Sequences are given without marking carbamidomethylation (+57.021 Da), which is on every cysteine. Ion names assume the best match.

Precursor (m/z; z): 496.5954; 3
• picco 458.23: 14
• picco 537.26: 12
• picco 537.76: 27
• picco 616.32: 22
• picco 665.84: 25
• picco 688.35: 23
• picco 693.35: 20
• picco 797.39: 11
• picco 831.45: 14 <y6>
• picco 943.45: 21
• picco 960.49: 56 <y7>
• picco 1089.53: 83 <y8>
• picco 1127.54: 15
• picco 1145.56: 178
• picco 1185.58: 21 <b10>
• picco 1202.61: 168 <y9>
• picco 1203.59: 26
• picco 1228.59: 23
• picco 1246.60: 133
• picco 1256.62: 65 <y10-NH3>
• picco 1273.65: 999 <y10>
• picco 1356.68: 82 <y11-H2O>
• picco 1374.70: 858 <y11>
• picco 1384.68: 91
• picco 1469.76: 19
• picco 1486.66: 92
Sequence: LTALEERENERK [0.99]
Mods: none | Calculated mass: 1486.7740 Da | Bonds covered: 7 of 11 | Stretches of unproven order: R7-E10, R11-K12

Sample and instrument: In terms of species, the sample is from Mus musculus. Sample details: extract: BONCAT-labelled protein enrichment (DBCO beads). Protein cleavage by trypsin. Run on timsTOF Pro.